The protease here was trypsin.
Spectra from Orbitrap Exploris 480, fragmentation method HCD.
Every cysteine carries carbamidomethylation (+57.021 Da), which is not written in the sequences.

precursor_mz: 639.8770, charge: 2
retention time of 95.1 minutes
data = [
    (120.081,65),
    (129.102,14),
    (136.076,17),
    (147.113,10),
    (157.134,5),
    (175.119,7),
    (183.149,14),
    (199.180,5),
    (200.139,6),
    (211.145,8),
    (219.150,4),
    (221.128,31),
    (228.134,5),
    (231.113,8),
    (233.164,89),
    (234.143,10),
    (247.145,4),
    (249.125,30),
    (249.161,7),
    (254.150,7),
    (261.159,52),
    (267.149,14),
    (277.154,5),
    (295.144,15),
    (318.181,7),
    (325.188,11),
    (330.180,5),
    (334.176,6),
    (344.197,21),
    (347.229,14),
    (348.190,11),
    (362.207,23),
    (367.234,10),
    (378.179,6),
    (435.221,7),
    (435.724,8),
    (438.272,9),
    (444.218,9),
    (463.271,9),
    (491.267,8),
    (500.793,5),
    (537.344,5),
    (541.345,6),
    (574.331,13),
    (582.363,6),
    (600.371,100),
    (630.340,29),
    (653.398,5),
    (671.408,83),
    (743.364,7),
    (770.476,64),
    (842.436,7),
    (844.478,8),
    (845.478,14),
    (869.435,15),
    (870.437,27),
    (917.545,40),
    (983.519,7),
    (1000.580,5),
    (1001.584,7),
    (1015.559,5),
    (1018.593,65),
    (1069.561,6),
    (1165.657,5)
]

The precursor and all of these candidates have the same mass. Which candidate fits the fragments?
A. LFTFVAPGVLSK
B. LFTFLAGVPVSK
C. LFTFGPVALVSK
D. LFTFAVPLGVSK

A
b and y ions with a match: 11 for A, 8 for B, 8 for C and 9 for D.

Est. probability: 99%
Assignments:
120.081 → Imm-F
129.102 → y1-H2O
147.113 → y1
219.150 → internal FV-CO
221.128 → internal FT-CO
231.113 → internal FT-H2O
233.164 → a2
234.143 → y2
247.145 → internal FV
249.125 → internal FT
254.150 → internal PGV
261.159 → b2
318.181 → internal FVA
325.188 → internal VAPG
330.180 → internal TFV-H2O
344.197 → b3-H2O
347.229 → y3
348.190 → internal TFV
362.207 → b3
367.234 → internal PGVL
491.267 → b4-H2O
500.793 → y10-H2O 2+
574.331 → y11-H2O 2+
582.363 → y6-H2O
600.371 → y6
653.398 → y7-H2O
671.408 → y7
770.476 → y8
917.545 → y9
1000.580 → y10-H2O
1018.593 → y10
1165.657 → y11